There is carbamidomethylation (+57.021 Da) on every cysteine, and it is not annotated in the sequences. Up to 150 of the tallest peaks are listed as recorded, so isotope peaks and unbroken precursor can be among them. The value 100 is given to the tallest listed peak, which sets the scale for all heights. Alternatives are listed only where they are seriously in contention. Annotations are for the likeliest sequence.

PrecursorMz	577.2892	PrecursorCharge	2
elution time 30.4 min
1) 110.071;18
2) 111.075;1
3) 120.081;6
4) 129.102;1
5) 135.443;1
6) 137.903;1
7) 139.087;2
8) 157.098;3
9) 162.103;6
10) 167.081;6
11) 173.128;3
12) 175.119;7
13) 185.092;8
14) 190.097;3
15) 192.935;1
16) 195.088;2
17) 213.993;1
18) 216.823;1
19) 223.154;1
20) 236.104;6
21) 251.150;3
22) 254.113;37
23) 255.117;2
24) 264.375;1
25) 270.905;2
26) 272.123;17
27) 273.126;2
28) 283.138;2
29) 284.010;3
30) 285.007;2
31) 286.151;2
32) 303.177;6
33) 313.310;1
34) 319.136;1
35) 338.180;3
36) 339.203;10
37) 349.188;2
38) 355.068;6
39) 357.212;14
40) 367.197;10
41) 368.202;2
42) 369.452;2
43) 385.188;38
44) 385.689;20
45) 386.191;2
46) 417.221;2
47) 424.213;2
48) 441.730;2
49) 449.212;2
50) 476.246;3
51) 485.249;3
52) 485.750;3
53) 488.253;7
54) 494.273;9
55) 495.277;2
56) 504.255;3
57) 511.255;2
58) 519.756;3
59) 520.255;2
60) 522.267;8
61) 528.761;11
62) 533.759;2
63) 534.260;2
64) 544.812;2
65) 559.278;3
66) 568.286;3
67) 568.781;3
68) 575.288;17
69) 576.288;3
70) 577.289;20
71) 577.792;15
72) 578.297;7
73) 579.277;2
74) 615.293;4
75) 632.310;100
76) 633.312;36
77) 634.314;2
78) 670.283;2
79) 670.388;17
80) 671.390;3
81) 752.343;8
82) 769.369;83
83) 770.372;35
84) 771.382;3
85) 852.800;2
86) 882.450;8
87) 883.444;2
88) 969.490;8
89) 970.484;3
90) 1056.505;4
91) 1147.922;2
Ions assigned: [(632.310, "y6+"), (769.369, "y7+"), (385.188, "y7++"), (254.113, "b3-H2O+"), (633.312, "y6+ M+1"), (770.372, "y7+ M+1"), (577.289, "parent++"), (385.689, "y7++ M+1"), (110.071, "immonium H"), (272.123, "b3+"), (575.288, "y5+"), (577.792, "parent++ M+1"), (528.761, "y10++"), (367.197, "b4-H2O+"), (494.273, "a5+"), (185.092, "b2+"), (969.490, "y9+"), (522.267, "b5+"), (752.343, "y7-NH3+"), (882.450, "y8+"), (488.253, "y4+"), (175.119, "y1+"), (578.297, "parent++ M+2"), (303.177, "y2+"), (167.081, "b2-H2O+"), (251.150, "internal IH"), (519.756, "y10-H2O++"), (485.750, "y9++ M+1"), (576.288, "y5+ M+1"), (157.098, "a2+"), (504.255, "b5-H2O+"), (485.249, "y9++"), (568.286, "parent-H2O++"), (476.246, "y9-H2O++"), (338.180, "internal SIH"), (771.382, "y7+ M+2"), (441.730, "y8++"), (634.314, "y6+ M+2"), (386.191, "y7++ M+2"), (195.088, "internal HG"), (417.221, "y3+"), (368.202, "b4-H2O+ M+1"), (520.255, "y10-H2O++ M+1"), (255.117, "b3-H2O+ M+1"), (495.277, "a5+ M+1"), (273.126, "b3+ M+1"), (286.151, "y2-NH3+"), (223.154, "internal IH-CO"), (111.075, "immonium H M+1")]
Possible peptides:
* PSSIHGSANQR - 99%
Modifications: none
Share of listed intensity explained: 81%
Bond coverage: 10 of 10
Neutral mass: 1152.564 Da
Residues whose order the peaks leave open: none

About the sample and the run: The sample was prepared from Homo sapiens. Note that fragmentation was by HCD.